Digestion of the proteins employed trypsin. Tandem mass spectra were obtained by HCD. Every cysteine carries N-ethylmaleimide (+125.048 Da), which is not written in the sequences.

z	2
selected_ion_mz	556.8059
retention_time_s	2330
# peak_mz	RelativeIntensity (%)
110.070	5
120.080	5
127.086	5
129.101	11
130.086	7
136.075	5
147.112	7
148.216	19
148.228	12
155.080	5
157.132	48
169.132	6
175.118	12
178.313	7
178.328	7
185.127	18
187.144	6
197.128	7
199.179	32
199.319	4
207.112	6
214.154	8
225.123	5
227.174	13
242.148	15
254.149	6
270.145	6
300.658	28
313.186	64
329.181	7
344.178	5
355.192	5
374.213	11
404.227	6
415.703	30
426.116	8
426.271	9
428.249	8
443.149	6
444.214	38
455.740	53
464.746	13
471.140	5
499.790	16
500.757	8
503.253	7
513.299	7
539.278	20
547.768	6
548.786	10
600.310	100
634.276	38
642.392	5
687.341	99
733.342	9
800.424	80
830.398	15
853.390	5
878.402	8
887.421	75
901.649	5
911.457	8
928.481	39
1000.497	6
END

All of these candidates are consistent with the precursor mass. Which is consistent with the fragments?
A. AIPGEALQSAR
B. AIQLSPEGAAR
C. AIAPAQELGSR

B
Matching the b and y ions to the spectrum gives 5 for A, 14 for B and 4 for C.

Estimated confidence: 0.99
Annotation: 157.132 is a2; 175.118 is y1; 185.127 is b2; 214.154 is int. IQ-CO; 242.148 is int. IQ; 300.658 is y6++; 313.186 is b3; 329.181 is int. QLS; 344.178 is y7++; 374.213 is y4; 426.271 is b4; 455.740 is y9-H2O++; 464.746 is y9++; 503.253 is y5; 513.299 is b5; 600.310 is y6; 687.341 is y7; 800.424 is y8; 911.457 is y9-NH3; 928.481 is y9